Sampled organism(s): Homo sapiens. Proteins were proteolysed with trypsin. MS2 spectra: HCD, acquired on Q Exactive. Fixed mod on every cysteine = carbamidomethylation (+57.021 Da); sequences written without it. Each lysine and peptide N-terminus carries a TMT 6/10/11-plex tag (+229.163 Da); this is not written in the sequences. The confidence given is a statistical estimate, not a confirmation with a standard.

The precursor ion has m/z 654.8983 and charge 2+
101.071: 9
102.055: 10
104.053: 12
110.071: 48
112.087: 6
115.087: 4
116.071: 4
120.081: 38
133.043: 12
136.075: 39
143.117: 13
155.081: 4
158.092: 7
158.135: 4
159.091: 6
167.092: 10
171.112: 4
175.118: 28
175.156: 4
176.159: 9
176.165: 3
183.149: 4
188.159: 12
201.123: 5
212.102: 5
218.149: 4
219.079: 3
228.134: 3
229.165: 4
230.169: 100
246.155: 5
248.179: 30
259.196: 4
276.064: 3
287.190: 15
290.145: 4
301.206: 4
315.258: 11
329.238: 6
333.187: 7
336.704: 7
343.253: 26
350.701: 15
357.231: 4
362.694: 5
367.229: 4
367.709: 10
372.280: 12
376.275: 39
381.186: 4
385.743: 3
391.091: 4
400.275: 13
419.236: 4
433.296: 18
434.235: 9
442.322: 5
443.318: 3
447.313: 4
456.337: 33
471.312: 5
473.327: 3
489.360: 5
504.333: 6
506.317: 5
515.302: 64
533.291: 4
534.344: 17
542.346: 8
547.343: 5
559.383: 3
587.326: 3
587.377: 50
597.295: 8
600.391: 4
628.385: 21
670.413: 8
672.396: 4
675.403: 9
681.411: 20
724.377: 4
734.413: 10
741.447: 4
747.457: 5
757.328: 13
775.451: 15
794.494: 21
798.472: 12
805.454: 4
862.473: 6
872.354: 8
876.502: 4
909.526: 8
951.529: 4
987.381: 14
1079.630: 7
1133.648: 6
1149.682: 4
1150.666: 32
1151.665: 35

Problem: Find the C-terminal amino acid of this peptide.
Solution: Lysine (K)

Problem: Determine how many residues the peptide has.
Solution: The peptide has 8 residues.

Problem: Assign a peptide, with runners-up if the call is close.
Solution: GIDIFTGK
Posterior probability: 0.99
Could also be: none in contention

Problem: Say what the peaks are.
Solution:
376.275: y1+
433.296: y2+
534.344: y3+
681.411: y4+
794.494: y5+
909.526: y6+
287.190: b1+
400.275: b2+
515.302: b3+
628.385: b4+
775.451: b5+
876.502: b6+
259.196: a1+
372.280: a2+
600.391: a4+
747.457: a5+
120.081: imm(F)
230.169: intact tag

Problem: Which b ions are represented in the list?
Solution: b1, b2, b3, b4, b5 and b6.

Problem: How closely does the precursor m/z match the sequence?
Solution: The deviation from the calculated m/z of 654.9000 is -2.6 ppm.